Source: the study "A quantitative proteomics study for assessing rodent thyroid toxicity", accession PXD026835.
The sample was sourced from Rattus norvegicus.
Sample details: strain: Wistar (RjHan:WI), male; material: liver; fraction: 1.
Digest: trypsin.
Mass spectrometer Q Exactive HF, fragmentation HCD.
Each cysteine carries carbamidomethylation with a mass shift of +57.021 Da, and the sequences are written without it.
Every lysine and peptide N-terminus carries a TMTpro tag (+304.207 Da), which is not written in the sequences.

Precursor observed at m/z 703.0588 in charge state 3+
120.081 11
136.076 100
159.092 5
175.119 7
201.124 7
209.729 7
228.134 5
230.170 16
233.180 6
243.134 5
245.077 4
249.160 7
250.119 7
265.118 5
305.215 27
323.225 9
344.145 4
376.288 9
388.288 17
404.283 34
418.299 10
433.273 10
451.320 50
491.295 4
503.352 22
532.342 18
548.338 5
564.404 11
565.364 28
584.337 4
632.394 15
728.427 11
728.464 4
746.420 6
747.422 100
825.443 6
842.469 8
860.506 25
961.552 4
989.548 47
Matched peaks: 451.32 -> y1 +K, 565.36 -> y2 +N, 728.43 -> y3 +Y, 842.47 -> y4 +N, 404.28 -> b1 +V, 503.35 -> b2 +V, 632.39 -> b3 +E, 747.42 -> b4 +D, 860.51 -> b5 +I, 989.55 -> b6 +E, 548.34 -> y2-NH3, 825.44 -> y4-NH3, 376.29 -> a1, 961.55 -> a6, 228.13 -> internal-LN, 243.13 -> internal-IE, 245.08 -> internal-ED, 344.15 -> internal-VED, 136.08 -> imm(Y), 305.22 -> whole tag
Best hit: VVEDIEYLNYNK, probability 0.99
Modified residues: only the fixed ones
Formula: C84[13C]14H153N17[15N]4O29
Mass error: +2.4 ppm
Explained intensity: 75%
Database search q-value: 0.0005
Stretches of unproven order: Y7-L8